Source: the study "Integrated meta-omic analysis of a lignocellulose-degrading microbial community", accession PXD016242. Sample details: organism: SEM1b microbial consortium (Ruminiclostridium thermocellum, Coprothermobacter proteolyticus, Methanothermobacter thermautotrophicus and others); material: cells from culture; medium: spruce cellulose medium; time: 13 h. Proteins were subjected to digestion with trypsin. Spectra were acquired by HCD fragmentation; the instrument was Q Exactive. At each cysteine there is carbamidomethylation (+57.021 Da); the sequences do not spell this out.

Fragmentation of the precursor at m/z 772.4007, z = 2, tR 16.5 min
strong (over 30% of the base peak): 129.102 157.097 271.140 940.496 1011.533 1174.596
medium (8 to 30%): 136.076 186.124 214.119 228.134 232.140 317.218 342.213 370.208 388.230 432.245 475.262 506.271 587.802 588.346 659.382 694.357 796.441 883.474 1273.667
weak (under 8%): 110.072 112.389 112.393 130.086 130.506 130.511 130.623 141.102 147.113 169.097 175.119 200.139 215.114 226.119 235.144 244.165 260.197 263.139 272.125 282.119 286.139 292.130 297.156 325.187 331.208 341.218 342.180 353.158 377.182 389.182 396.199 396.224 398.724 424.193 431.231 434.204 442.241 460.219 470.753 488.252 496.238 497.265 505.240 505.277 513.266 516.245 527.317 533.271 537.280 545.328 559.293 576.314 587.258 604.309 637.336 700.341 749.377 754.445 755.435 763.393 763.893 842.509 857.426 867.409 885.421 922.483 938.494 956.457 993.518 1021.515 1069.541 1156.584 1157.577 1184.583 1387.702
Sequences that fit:
1. GVNVYAGSHALSGVGR (confidence 99%)
Modified residues: none | Calculated monoisotopic mass: 1542.7903 Da | Precursor mass error: -2.2 ppm | Matched intensity: 80% | Cleavages seen: 14 of 15 | Source protein: Pyruvate kinase C-terminal domain-containing protein (HA285_04700, A0A7J4MX47) | Order not fixed by the main ion series: G1-V2
Peak identities: H immonium = 110.072, a2+ = 129.102, Y immonium = 136.076, b2+ = 157.097, y1+ = 175.119, internal VN-CO = 186.124, internal VN = 214.119, y2-NH3+ = 215.114, y2+ = 232.140, internal VY-CO = 235.144, internal VY = 263.139, b3+ = 271.140, internal GSH = 282.119, internal YAG = 292.130, y3+ = 331.208, a4+ = 342.213, internal AGSH = 353.158, b4+ = 370.208, internal NVY = 377.182, y4+ = 388.230, y8++ = 398.724, y9++ = 442.241, y10++ = 470.753, y5+ = 475.262, y11-H2O++ = 497.265, a5+ = 505.277, y11++ = 506.271, b5-NH3+ = 516.245, b5+ = 533.271, a6+ = 576.314, y12++ = 587.802, y6+ = 588.346, b6+ = 604.309, y13++ = 637.336, y7+ = 659.382, y14++ = 694.357, precursor-H2O++ = 763.393, precursor-NH3++ = 763.893, y8+ = 796.441, a9+ = 857.426, b9-H2O+ = 867.409, y9+ = 883.474, b9+ = 885.421, y10-H2O+ = 922.483, y10+ = 940.496, b10+ = 956.457, y11-H2O+ = 993.518, y11+ = 1011.533, b11+ = 1069.541, b12+ = 1156.584, y12-NH3+ = 1157.577, y12+ = 1174.596, y13+ = 1273.667, y14+ = 1387.702